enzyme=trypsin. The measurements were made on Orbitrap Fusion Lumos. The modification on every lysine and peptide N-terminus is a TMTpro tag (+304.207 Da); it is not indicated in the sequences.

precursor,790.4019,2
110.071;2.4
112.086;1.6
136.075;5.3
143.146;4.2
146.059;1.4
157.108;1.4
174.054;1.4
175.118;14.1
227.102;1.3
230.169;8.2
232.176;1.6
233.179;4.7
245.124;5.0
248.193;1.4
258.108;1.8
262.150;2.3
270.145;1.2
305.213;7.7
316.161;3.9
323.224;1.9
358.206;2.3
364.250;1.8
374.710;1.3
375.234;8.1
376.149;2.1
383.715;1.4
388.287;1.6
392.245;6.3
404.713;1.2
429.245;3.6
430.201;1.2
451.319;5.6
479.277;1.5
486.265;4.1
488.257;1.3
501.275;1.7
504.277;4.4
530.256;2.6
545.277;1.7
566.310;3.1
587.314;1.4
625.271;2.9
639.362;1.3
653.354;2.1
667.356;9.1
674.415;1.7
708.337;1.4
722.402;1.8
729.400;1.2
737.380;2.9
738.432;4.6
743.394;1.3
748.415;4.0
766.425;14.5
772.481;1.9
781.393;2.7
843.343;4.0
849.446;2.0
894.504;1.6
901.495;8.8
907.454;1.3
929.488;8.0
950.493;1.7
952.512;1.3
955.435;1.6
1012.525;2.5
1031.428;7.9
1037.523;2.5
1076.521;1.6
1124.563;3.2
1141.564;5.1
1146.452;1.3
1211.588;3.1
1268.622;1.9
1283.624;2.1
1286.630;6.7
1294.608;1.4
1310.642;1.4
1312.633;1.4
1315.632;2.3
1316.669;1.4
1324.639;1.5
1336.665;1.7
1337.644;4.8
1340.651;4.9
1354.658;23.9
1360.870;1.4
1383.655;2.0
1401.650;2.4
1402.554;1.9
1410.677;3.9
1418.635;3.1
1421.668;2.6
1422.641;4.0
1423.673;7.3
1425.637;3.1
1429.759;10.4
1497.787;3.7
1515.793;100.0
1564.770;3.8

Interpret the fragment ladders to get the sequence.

The precursor m/z of 790.4019 at charge 2+ translates to a neutral mass of 1578.789 Da.

y series from the C-terminal end, starting value H2O + H+ (19.018):
y1 175.118: +156.100 = R
y2 262.150: +87.032 = S
y3 375.234: +113.084 = L/I
y4 504.277: +129.043 = E
Difference between MH+ and the last y ion: 1075.52 = unidentified residues

Here is the b series, read from the N-terminus and starting from a proton (1.007):
b1 392.245: +391.238 = S with the terminal +304.21
b2 479.277: +87.032 = S
b3 566.310: +87.033 = S
b4 667.356: +101.046 = T
b5 766.425: +99.069 = V
b6 929.488: +163.063 = Y
b7 1076.521: +147.033 = M(+15.99)

SSSTVYM[Oxidation]ELSR, calculated mass 1578.788 Da, is the peptide that was matched. The ladders do not distinguish L from I.

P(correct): 0.99
Annotation: [(112.086, "imm R-NH3"), (136.075, "imm Y"), (157.108, "y1-H2O"), (175.118, "y1"), (245.124, "y2-NH3"), (262.150, "y2"), (305.213, "tag ion"), (358.206, "y3-NH3"), (364.250, "a1"), (375.234, "y3"), (392.245, "b1"), (479.277, "b2"), (486.265, "y4-H2O"), (504.277, "y4"), (566.310, "b3"), (587.314, "y5-CH4SO"), (639.362, "a4"), (667.356, "b4"), (738.432, "a5"), (748.415, "b5-H2O"), (766.425, "b5"), (781.393, "precursor-H2O++"), (849.446, "y7-CH4SO"), (901.495, "a6"), (929.488, "b6"), (950.493, "y8-CH4SO"), (1012.525, "b7-CH4SO"), (1037.523, "y9-CH4SO"), (1076.521, "b7"), (1141.564, "b8-CH4SO")]